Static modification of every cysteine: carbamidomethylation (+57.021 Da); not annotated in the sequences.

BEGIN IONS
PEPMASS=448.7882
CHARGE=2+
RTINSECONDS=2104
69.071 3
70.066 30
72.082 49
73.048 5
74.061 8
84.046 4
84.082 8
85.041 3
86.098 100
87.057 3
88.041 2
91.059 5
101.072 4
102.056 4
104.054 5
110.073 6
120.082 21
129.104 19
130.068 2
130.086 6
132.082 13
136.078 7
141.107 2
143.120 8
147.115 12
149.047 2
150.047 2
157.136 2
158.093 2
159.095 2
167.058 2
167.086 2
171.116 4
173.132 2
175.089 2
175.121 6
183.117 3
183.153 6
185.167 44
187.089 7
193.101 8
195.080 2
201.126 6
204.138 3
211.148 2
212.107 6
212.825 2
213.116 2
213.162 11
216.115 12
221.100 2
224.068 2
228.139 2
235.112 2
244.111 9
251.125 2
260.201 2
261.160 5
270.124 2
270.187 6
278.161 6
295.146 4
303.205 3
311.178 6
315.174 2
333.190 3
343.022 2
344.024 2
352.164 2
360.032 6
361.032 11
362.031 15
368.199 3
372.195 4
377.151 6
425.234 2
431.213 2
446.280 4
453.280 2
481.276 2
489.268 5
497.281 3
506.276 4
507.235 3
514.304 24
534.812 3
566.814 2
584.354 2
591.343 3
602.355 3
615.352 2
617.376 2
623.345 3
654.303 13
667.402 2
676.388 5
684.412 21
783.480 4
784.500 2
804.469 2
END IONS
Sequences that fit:
- IVGLPNVGK | 99%
Molecular formula: C41H73N11O11
Theoretical neutral mass: 895.5491 Da
Precursor error: +14.2 ppm
Backbone bonds with an ion: 7 of 8
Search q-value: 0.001
Protein: Obg-like ATPase 1 (OLA1, Q9NTK5)
Neutral mass: 895.562 Da
Identified fragments: imm(L/I) = 86.098 | imm(V) = 72.082 | a2 = 185.167 | imm(P) = 70.066 | y5 = 514.304 | y7 = 684.412 | y1-H2O = 129.104 | y1 = 147.115 | b2 = 213.162 | imm(K-NH3) = 84.082 | internal-GL-CO = 143.120 | b3 = 270.187 | internal-PN = 212.107 | y1-NH3 = 130.086 | internal-PNV = 311.178 | internal-LP-CO = 183.153 | y8 = 783.480 | internal-GL = 171.116 | y2 = 204.138 | imm(N) = 87.057 | y3 = 303.205 | internal-PNVG = 368.199 | y5-NH3 = 497.281 | internal-LP = 211.148

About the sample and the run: The sample analysed here came from Homo sapiens. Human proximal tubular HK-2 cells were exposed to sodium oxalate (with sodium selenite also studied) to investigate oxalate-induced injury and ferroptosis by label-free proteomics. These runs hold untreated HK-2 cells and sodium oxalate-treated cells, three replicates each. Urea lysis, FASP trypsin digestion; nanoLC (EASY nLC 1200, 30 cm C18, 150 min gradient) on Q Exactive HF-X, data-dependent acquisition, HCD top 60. Conditions of this sample: strain: HK-2; material: cells; treatment: sodium oxalate. enzyme=trypsin. Ions fragmented via HCD.